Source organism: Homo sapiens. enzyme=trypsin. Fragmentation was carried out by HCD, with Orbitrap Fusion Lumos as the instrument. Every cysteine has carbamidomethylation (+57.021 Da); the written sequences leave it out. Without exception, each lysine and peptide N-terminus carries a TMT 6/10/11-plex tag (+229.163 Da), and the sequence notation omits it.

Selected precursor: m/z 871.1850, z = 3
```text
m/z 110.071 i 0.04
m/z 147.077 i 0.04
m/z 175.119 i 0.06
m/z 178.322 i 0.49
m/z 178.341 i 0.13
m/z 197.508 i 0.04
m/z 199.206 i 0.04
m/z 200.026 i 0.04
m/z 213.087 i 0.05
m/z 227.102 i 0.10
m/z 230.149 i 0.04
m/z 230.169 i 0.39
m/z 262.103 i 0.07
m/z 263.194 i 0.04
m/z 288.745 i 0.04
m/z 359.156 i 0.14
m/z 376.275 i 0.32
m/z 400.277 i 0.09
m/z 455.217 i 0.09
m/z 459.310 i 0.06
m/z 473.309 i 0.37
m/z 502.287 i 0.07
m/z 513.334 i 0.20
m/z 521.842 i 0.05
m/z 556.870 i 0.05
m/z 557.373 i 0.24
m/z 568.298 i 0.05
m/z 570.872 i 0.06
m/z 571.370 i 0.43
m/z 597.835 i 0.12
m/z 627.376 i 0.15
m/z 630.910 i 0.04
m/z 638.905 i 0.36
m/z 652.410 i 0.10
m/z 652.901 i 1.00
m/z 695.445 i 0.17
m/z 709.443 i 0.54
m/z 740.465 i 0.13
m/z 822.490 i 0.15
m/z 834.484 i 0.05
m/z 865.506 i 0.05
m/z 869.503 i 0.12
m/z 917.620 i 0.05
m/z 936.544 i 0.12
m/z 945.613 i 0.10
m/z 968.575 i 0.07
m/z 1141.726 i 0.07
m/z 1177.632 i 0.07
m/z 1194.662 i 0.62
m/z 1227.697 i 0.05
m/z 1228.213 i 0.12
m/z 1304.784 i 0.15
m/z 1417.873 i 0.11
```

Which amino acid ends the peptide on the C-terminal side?
Lysine, written K.

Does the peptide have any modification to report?
No modifications to list.

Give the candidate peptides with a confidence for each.
GISTKPVYIPEVELNHK
Match probability: 99%

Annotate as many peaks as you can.
652.901 b8^2, 1194.662 y8, 709.443 b9^2, 571.370 b7^2, 230.169 whole tag, 473.309 b5^2, 376.275 y1, 513.334 y2, 822.490 b11^2, 1304.784 b8, 627.376 y3, 740.465 y4, 936.544 b13^2, 869.503 y5, 597.835 y8^2, 1417.873 b9, 227.102 internal PE, 945.613 b5, 400.277 b2, 1141.726 b7, 968.575 y6, 1177.632 y8-17, 459.310 a3, 865.506 precursor-17^3, 917.620 a5, 568.298 internal PEVEL, 521.842 b6^2, 110.071 immonium H

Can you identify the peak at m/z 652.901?
m/z 652.901 is b8^2: the first 8 residues (GISTKPVY), charge 2+.

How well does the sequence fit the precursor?
m/z (calc) = 871.1857; error = -0.8 ppm.